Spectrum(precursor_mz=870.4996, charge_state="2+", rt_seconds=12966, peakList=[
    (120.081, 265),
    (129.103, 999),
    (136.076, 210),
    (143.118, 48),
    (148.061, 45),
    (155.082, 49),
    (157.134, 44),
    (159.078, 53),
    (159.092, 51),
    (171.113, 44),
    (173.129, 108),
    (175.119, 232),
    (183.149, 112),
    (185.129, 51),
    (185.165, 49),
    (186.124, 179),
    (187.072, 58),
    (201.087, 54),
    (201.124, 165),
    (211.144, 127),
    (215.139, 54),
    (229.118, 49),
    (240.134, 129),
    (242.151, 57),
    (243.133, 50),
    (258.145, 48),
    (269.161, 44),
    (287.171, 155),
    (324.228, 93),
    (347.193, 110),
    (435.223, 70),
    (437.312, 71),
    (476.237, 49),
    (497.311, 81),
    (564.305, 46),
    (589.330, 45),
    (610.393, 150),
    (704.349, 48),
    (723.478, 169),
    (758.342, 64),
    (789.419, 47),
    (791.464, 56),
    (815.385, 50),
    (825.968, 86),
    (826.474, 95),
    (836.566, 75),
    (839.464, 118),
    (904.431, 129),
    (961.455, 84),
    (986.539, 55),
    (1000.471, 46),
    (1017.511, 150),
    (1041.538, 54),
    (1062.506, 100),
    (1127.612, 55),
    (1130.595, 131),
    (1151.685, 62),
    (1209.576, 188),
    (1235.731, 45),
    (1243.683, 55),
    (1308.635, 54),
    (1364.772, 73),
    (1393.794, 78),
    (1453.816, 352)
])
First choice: TGKPLLIIAEDIEKEA [confident]
Modifications: none
Share of listed intensity explained: 37%
Bond coverage: 11 of 15
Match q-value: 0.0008
Termini: one end was not made by the enzyme
Stretches of unproven order: T1-G2, P4-L5, A9-E10, K14-E15
Annotated peaks:
  347.193 y3
  476.237 y4
  589.330 y5
  704.349 y6
  904.431 y8
  1017.511 y9
  1130.595 y10
  1243.683 y11
  1453.816 y13
  791.464 y14^2+
  159.078 b2
  287.171 b3
  497.311 b5
  610.393 b6
  723.478 b7
  836.566 b8
  1151.685 b11
  1393.794 b13
  825.968 b15^2+
  201.087 y2-18
  815.385 y7-18
  1000.471 y9-17
  269.161 b3-18
  324.228 internal PLL
  437.312 internal PLLI
  826.474 b15^2+ M+1

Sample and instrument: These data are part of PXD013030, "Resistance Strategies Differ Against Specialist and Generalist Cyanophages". Recorded for this sample: organism: Synechococcus; treatment: cyanophage infection. Digestion protease: trypsin. The spectra come from Q Exactive, and fragmentation was by HCD.